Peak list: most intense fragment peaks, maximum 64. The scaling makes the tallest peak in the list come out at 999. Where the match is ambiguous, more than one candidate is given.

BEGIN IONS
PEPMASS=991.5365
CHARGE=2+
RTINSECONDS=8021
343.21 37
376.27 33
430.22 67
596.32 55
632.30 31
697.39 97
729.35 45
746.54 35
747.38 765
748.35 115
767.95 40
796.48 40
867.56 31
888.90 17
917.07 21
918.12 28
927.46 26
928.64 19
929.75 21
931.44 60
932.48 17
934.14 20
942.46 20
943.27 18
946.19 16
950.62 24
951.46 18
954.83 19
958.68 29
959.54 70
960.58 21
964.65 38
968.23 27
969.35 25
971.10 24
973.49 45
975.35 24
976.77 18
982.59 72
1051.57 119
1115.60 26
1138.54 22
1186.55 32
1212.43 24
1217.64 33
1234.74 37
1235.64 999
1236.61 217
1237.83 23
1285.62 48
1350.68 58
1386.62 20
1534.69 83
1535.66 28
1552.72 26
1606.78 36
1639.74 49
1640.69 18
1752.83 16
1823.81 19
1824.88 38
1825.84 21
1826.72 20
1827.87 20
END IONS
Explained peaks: {"376.27": "y1 +K[TMT6plex]", "596.32": "y3 +GY", "697.39": "y4 +T", "796.48": "y5 +V", "867.56": "y6 +A", "1051.57": "y8 +PS", "1138.54": "y9 +S", "1235.64": "y10 +P", "1350.68": "y11 +D", "1552.72": "y12 +W[Oxidation]", "1639.74": "y13 +S", "343.21": "b1 +[TMT6plex]-L", "430.22": "b2 +S", "632.30": "b3 +W[Oxidation]", "747.38": "b4 +D", "931.44": "b6 +PS", "1115.60": "b8 +PS", "1186.55": "b9 +A", "1285.62": "b10 +V", "1386.62": "b11 +T", "1606.78": "b13 +GY", "1217.64": "y10-H2O", "1534.69": "y12-H2O", "767.95": "y12-H2O++", "729.35": "b4-H2O", "982.59": "precursor-H2O++", "748.35": "b4 iso1", "932.48": "b6 iso1", "1236.61": "y10 iso1", "1640.69": "y13 iso1"}
Ranking:
  [TMT6plex]-LSW[Oxidation]DPSPSAVTGYK[TMT6plex], 0.90
Modified residues: a TMT 6/10/11-plex tag on the N-terminus, oxidation on W3 and a TMT 6/10/11-plex tag on K14; Molecular formula: C85[13C]8H142N18[15N]2O27; Calculated mass: 1981.0562 Da; Precursor mass error: +1.1 ppm; Matched intensity: 79%; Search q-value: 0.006; Taxon: Mus musculus; Order not fixed by the main ion series: P7-S8, G12-Y13

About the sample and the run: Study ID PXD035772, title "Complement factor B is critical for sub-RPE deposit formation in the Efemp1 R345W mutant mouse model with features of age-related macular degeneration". The sample was prepared from Mus musculus. The study tests whether alternative complement pathway factor B (Cfb) is needed for sub-RPE deposit formation in Efemp1 R345W knock-in mice, a model with features of age-related macular degeneration. Eye proteomes from aged mice of different genotypes were compared by TMT11 multiplexed quantitative proteomics. All runs are fractions of one pooled labelled sample. Cleaved with trypsin. Spectra were acquired by CID fragmentation; the instrument was Orbitrap Fusion Lumos. MS2 resolution: low (0.5 m/z tolerance).